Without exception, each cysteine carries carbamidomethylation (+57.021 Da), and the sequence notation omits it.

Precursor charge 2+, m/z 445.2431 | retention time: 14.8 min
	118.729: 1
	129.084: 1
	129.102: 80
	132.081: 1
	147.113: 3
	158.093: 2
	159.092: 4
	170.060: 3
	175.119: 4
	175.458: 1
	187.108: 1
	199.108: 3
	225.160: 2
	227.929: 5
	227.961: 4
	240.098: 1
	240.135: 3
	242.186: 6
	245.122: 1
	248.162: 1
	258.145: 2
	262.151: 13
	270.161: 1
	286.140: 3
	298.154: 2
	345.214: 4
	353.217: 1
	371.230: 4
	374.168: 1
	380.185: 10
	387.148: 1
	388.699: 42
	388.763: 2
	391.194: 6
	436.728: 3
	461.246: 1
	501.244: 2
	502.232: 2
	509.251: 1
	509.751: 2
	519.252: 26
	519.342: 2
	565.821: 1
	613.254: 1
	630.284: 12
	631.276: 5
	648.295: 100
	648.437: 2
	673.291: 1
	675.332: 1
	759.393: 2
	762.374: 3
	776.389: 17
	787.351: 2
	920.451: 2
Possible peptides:
  KLEEQSR [0.55]
  LKETNER [0.15]
  KLEQESR [0.10]
  LKEEQSR [0.05]
Neutral mass: 888.472 Da
Labelled peaks (first sequence): 175.119 (y1), 262.151 (y2), 519.252 (y4), 648.295 (y5), 242.186 (b2), 371.230 (b3), 158.093 (y1-NH3), 245.122 (y2-NH3), 501.244 (y4-H2O), 630.284 (y5-H2O), 225.160 (b2-NH3), 353.217 (b3-H2O), 436.728 (precursor-NH3^2)

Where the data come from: Species in the dataset: Mus musculus and Heterocephalus glaber. Sample conditions: extract: in-gel tryptic digest. Peptides were generated by digestion with trypsin. Acquisition details: instrument Orbitrap Exploris 480, fragmentation HCD.